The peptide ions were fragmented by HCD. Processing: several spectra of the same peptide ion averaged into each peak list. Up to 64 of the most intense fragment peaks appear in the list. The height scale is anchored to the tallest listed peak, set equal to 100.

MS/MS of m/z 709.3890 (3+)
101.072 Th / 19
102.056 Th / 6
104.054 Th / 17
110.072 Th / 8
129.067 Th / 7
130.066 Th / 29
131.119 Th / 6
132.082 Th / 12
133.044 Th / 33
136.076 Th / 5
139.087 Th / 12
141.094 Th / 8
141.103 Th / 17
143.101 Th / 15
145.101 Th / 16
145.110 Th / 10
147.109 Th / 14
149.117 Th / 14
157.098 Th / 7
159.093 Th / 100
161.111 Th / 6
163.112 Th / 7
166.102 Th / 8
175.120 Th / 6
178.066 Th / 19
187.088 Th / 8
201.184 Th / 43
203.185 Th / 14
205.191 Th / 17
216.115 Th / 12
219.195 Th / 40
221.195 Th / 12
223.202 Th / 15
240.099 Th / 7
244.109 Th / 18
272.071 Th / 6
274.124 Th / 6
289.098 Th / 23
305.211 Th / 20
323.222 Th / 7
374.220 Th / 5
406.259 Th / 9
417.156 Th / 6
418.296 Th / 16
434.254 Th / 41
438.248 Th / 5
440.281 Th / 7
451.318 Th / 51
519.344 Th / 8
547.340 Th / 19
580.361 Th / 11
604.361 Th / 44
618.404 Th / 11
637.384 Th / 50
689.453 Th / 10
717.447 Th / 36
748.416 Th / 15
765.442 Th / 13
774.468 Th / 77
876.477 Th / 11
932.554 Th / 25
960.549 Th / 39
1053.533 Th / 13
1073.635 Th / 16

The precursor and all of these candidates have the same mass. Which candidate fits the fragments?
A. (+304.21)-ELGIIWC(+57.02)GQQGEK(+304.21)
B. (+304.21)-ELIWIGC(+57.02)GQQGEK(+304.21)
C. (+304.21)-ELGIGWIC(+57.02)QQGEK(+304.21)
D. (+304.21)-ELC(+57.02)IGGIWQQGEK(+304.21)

Answer: C

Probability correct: 0.99
Labelled peaks: 101.072: immonium Q | 102.056: immonium E | 133.044: immonium C(cam) | 159.093: immonium W | 216.115: int. GW-CO | 244.109: int. GW | 274.124: int. IC(+57.02) | 289.098: int. C(+57.02)Q | 305.211: tag ion | 374.220: y4-H2O++ | 406.259: a1 | 417.156: int. C(+57.02)QQ | 434.254: b1 | 438.248: y5-H2O++ | 451.318: y1 | 519.344: a2 | 547.340: b2 | 580.361: y2 | 604.361: b3 | 637.384: y3 | 689.453: a4 | 717.447: b4 | 748.416: y4-NH3 | 765.442: y4 | 774.468: b5 | 876.477: y5-NH3 | 932.554: a6 | 960.549: b6 | 1053.533: y6 | 1073.635: b7